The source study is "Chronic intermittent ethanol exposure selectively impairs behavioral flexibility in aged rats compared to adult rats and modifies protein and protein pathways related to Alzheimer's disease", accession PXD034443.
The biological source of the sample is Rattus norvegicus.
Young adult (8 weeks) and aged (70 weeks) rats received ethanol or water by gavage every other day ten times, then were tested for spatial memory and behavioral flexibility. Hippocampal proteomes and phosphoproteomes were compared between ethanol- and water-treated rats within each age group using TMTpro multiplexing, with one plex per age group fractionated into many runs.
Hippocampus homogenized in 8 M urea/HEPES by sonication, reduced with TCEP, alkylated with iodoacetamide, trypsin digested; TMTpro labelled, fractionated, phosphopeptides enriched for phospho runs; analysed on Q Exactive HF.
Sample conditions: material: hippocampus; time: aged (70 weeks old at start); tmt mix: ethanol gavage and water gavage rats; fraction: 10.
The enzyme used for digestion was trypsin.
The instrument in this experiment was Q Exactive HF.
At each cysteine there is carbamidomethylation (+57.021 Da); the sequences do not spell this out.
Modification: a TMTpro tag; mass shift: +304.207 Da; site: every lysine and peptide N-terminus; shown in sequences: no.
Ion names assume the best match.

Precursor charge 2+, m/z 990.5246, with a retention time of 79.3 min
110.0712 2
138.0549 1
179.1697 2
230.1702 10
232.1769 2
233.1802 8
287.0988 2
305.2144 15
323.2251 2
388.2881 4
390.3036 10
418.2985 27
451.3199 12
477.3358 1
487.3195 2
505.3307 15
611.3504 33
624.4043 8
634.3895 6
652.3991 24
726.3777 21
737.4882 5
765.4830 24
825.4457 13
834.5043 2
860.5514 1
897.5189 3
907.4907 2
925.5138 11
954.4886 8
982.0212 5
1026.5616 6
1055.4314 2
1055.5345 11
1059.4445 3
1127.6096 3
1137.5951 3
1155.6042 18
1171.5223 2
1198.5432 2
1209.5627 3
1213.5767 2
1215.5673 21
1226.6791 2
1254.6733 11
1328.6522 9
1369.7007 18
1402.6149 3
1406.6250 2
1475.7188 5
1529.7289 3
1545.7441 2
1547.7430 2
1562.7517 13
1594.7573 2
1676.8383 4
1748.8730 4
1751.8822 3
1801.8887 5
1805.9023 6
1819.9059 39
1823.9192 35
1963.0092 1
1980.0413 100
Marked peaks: 305.21 = cleaved tag, 390.30 = a1+, 418.30 = b1+, 451.32 = y1+, 477.34 = a2+, 487.32 = b2-H2O+, 505.33 = b2+, 611.35 = y2+, 624.40 = a3+, 634.39 = b3-H2O+, 652.40 = b3+, 726.38 = y3+, 737.49 = a4+, 765.48 = b4+, 825.45 = y4+, 897.52 = a5+, 925.51 = b5+, 954.49 = y5+, 1026.56 = b6+, 1055.53 = y6+, 1127.61 = a7+, 1137.60 = b7-H2O+, 1155.60 = b7+, 1198.54 = y7-NH3+, 1215.57 = y7+, 1226.68 = a8+, 1254.67 = b8+, 1328.65 = y8+, 1369.70 = b9+, 1475.72 = y9+, 1529.73 = b10+, 1562.75 = y10+, 1980.04 = parent+
Likeliest peptide: LSFICTEVDCK (prob. 0.99)
Mods: only the fixed ones | Formula: C74[13C]14H144N16[15N]4O26S2 | Precursor error: -0.3 ppm | Share of listed intensity explained: 74% | Observed mass: 1979.035 Da | Order not shown by the fragments: none